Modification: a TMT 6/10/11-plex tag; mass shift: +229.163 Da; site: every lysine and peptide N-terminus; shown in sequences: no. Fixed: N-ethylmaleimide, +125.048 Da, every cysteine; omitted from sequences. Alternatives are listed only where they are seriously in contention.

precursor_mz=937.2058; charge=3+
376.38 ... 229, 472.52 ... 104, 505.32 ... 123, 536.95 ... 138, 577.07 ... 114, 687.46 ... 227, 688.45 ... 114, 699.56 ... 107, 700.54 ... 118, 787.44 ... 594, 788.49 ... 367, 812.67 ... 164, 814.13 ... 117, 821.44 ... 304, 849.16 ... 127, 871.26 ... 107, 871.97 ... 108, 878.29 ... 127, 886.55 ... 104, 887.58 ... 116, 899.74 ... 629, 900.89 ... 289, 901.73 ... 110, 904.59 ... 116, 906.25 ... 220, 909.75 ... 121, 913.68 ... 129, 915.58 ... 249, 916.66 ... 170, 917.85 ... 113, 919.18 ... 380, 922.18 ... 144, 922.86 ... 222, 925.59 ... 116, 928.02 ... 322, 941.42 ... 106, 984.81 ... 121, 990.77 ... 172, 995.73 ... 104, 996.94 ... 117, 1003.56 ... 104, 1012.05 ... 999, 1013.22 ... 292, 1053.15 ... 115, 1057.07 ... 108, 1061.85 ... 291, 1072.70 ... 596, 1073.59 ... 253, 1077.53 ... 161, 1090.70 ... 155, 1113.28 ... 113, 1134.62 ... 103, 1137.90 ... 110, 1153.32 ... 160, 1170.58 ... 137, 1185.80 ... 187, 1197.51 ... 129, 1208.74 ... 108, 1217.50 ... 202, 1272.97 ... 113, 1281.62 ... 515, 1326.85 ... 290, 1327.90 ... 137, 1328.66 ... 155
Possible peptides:
1. CITDPQTGLCLLPLKEK, 99%
Formula: C118[13C]12H216N25[15N]3O35S2
Monoisotopic mass: 2808.5738 Da
Mass error: +7.7 ppm
Matched intensity: 35%
Bonds covered: 8 of 16
Protein match: Plectin (Plec, Q9QXS1)
Stretches of unproven order: C1-D4, P5-Q6, L9-L11, P13-K15
Fragment assignments: 1012.05 -> y13++; 899.74 -> y11++; 1072.70 -> y5; 787.44 -> b4; 788.49 -> b4 isotope; 1073.59 -> y5 isotope; 376.38 -> y1; 1185.80 -> y6; 1153.32 -> b15++; 536.95 -> y5++; 1170.58 -> b8; 849.16 -> y10++; 505.32 -> y2

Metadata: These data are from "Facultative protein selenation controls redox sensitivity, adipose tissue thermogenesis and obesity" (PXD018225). The specimen is from Mus musculus. Protease: trypsin. Spectra were recorded on LTQ Orbitrap Velos using CID fragmentation. MS2 resolution: low (0.5 m/z tolerance).